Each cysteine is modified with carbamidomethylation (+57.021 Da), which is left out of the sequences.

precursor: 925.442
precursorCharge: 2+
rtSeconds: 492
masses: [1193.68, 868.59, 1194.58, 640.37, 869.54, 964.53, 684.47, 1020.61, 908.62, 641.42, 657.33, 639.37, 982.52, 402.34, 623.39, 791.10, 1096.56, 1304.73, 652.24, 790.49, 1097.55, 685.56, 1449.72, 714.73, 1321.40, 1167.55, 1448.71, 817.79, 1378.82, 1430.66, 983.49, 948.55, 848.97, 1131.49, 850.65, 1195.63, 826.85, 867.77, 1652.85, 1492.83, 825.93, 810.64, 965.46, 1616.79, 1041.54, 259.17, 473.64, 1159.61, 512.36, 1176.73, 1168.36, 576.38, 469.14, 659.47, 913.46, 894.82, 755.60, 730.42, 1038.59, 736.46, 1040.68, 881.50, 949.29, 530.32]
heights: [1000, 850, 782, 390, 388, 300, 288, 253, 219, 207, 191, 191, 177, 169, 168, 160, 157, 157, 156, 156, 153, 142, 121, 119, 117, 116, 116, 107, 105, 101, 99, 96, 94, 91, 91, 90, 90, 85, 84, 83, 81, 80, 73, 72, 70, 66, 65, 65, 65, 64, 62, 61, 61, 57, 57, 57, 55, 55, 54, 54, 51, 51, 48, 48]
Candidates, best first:
1) QAASGNQPGGNPSPGGAPASK, 99%
Formula: C75H120N26O29; Calculated monoisotopic mass: 1848.8715 Da; Bonds covered: 10 of 20; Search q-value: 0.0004; Neutral mass: 1848.869 Da
Annotated peaks: y4 = 402.34 | y6 = 530.32 | b7-H2O = 639.37 | b7-NH3 = 640.37 | b7-NH3 13C = 641.42 | b7 = 657.33 | y8 = 684.47 | y8 13C = 685.56 | b8-H2O = 736.46 | y18²⁺ = 790.49 | y19²⁺ = 825.93 | y10 = 868.59 | y10 13C = 869.54 | b11-H2O = 964.53 | b11 or y11 = 982.52 | y13 = 1096.56 | y14-NH3 = 1176.73 | y14 = 1193.68 | y14 13C = 1194.58 | y15-NH3 = 1304.73 | b17-H2O = 1430.66 | b17 = 1448.71 | b17 13C = 1449.72 | y17 = 1492.83 | b19 = 1616.79

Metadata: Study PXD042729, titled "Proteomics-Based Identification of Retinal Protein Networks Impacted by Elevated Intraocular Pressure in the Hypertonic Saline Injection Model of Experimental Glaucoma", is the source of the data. Organism of origin: Rattus norvegicus. Conditions of this sample: strain: Brown Norway; material: retina; health: ocular hypertension; treatment: hypertonic saline episcleral vein injection; time: 3 weeks after ocular hypertension. The protease used was trypsin. MS instrument: LTQ Orbitrap Velos. Expect fragment mass errors of up to 0.5 m/z.